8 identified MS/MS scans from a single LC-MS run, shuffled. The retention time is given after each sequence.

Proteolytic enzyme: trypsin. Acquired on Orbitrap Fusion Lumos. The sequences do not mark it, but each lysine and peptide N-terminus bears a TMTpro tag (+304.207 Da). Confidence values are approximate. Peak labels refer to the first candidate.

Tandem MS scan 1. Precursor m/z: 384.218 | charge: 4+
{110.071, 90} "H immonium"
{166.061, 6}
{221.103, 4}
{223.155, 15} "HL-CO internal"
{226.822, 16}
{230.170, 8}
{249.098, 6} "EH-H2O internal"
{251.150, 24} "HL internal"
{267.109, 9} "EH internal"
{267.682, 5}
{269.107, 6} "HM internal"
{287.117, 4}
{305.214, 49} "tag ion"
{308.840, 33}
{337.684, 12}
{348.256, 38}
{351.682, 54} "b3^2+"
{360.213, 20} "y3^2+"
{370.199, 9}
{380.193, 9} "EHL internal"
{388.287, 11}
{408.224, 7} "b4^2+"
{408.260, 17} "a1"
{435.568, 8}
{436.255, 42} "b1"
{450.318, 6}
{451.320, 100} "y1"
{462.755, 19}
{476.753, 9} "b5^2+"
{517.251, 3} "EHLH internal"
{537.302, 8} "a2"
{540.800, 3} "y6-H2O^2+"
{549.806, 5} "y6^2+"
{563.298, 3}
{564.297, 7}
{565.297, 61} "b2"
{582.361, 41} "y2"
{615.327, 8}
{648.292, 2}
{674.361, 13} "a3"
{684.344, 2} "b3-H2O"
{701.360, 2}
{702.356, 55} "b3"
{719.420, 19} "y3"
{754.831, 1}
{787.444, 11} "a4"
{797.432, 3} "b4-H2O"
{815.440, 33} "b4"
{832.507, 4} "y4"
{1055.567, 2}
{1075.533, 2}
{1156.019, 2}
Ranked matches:
- MEHLHMK 0.99
RT: 45.7 min

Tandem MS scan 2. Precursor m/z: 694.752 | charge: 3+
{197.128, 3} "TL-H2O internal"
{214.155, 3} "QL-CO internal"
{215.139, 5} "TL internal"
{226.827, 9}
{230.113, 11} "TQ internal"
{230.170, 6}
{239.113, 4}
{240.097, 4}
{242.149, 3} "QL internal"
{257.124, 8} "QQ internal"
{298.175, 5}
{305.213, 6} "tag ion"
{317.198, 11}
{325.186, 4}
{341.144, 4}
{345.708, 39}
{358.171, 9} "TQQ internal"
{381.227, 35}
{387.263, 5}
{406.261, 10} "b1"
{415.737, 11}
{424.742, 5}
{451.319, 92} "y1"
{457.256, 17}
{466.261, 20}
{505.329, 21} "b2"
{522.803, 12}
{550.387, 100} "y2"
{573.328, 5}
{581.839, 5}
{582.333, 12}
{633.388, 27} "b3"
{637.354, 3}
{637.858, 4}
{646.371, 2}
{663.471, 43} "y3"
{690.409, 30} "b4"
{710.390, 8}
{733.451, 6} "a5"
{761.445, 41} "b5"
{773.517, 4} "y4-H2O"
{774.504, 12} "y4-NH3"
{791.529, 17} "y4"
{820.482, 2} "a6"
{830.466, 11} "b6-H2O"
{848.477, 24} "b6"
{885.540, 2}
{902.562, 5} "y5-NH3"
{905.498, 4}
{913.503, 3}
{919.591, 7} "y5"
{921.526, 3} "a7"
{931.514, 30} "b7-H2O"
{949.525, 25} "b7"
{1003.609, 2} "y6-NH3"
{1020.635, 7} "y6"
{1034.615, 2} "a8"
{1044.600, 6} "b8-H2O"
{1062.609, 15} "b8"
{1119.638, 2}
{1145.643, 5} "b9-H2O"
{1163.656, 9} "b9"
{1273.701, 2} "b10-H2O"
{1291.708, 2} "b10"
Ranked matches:
- TVQGASTLTQQLVK 0.99
RT: 68.3 min

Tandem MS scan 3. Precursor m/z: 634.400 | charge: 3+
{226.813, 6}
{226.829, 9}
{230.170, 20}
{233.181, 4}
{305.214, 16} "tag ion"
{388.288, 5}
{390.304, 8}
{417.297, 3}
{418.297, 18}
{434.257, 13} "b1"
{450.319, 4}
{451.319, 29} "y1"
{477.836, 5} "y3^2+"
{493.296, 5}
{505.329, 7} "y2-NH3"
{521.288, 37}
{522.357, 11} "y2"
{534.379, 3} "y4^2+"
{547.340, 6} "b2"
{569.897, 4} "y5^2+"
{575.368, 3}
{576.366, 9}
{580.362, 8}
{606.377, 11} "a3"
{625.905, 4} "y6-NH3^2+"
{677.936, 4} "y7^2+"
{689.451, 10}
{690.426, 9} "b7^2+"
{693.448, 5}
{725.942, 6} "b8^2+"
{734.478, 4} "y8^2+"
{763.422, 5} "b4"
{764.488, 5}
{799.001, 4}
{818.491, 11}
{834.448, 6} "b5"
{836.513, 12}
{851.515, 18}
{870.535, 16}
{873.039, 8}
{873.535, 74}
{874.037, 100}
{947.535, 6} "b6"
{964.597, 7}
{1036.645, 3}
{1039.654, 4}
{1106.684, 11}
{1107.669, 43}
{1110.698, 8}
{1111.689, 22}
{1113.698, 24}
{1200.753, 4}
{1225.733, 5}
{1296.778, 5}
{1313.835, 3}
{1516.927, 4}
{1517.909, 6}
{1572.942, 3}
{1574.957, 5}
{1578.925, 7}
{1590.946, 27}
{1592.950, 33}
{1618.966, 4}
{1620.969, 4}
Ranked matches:
- EISEALKAK 0.99
RT: 60.7 min

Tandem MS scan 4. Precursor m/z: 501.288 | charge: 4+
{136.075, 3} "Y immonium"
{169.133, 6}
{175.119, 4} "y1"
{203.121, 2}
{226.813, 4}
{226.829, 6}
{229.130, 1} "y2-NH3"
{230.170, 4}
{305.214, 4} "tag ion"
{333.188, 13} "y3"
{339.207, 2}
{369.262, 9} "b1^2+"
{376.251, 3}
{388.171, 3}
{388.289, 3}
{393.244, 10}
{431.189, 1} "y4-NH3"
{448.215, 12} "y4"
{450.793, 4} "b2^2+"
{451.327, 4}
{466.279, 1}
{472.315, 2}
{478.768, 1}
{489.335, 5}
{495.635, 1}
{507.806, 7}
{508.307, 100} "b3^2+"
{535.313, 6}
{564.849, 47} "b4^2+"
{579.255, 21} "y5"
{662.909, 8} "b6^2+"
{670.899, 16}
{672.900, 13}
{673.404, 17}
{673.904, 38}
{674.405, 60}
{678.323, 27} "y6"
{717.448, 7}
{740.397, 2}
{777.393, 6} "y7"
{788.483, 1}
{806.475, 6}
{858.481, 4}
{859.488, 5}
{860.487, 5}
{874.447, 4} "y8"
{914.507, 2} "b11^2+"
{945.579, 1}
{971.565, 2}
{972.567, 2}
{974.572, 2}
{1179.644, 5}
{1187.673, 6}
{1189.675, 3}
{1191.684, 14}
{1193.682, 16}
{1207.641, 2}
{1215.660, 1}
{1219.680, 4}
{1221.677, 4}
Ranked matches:
- KYDIPVVMDSAR 0.99
RT: 67.3 min

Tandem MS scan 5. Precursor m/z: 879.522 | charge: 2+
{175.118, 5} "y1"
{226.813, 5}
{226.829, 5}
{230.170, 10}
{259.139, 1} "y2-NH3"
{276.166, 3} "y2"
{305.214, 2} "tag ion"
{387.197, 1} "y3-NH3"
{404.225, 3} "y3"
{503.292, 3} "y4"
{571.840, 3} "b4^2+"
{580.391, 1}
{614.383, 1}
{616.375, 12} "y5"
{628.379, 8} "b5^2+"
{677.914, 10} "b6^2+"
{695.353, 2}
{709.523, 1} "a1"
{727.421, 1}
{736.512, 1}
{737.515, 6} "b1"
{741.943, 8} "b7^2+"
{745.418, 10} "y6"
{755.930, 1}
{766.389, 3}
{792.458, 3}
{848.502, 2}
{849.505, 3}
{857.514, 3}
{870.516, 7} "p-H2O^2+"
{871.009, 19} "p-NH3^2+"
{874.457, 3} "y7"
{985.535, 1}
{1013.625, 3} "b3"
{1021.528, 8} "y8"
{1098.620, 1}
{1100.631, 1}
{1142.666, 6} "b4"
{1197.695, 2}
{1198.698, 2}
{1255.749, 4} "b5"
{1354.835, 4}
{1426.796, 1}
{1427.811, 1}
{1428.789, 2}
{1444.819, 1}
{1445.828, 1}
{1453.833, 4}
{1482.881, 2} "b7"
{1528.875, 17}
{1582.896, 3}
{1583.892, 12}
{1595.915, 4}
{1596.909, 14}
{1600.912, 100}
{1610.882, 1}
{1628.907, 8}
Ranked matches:
- KFEELVQTR 0.99
RT: 62.2 min

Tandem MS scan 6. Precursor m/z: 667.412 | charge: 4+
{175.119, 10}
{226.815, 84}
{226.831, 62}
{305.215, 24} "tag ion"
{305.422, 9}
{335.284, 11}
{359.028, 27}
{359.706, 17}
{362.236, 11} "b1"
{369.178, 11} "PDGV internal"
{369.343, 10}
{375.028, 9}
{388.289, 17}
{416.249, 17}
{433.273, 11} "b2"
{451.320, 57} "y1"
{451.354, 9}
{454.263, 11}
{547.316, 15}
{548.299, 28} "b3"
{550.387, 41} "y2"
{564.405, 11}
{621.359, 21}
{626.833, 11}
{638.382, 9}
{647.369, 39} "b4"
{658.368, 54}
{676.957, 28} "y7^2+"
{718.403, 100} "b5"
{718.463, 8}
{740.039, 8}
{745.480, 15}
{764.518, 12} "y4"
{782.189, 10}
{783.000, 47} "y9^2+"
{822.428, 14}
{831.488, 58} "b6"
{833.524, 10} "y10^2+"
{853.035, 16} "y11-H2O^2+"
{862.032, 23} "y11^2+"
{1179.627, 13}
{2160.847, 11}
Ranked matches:
- GADVALIGTPDGVKTIVK 0.99
RT: 77.1 min

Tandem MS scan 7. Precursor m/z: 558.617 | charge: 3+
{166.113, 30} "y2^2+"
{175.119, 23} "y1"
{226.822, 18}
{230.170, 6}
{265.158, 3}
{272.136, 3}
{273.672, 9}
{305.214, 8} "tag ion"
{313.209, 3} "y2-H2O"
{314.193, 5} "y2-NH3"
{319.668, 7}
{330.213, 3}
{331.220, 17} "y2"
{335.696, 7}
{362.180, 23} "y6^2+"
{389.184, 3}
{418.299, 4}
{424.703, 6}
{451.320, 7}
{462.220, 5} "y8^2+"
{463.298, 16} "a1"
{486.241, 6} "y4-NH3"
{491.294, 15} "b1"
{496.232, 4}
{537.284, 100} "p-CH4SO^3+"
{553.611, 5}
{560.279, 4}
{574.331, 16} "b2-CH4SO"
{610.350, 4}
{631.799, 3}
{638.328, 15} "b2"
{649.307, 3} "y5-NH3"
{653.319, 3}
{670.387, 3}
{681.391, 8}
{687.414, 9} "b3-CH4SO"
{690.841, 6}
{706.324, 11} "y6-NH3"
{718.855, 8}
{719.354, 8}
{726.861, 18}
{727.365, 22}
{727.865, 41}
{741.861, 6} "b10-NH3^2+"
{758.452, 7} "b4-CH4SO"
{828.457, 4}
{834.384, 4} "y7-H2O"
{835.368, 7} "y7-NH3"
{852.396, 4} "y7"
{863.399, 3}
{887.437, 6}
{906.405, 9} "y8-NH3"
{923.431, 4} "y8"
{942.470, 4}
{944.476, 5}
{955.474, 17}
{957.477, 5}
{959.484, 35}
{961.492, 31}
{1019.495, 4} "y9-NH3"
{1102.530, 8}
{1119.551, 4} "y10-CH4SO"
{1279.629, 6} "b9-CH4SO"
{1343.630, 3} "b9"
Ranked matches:
- WM[Oxidation]IAEGYGDRR 0.99
RT: 55.4 min

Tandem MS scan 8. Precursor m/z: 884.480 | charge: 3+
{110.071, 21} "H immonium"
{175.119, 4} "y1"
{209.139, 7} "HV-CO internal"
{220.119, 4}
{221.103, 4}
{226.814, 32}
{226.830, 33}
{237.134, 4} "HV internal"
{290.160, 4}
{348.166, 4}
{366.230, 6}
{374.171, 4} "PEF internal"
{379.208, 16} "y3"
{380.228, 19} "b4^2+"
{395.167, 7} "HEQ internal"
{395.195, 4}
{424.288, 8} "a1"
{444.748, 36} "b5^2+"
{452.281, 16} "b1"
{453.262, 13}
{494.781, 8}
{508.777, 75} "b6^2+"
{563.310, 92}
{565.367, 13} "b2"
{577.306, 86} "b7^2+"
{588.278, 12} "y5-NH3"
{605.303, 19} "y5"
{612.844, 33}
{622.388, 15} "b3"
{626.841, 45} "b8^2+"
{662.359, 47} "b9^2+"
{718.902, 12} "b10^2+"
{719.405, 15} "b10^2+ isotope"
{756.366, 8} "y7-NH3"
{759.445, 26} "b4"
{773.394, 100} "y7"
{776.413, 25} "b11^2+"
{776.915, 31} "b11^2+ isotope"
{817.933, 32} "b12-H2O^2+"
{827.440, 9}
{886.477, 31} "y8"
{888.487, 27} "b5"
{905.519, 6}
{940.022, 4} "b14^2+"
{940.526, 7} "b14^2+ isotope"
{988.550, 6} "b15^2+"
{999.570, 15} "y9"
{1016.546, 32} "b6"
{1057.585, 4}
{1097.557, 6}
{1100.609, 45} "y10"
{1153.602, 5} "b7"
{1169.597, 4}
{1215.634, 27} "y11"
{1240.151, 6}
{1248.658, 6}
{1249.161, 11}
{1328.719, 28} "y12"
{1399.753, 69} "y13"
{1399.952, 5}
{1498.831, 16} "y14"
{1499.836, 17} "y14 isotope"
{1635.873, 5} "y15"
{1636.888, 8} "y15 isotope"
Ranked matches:
- FIGHEQHVALDTLLPAPEFGR 0.99
RT: 81.6 min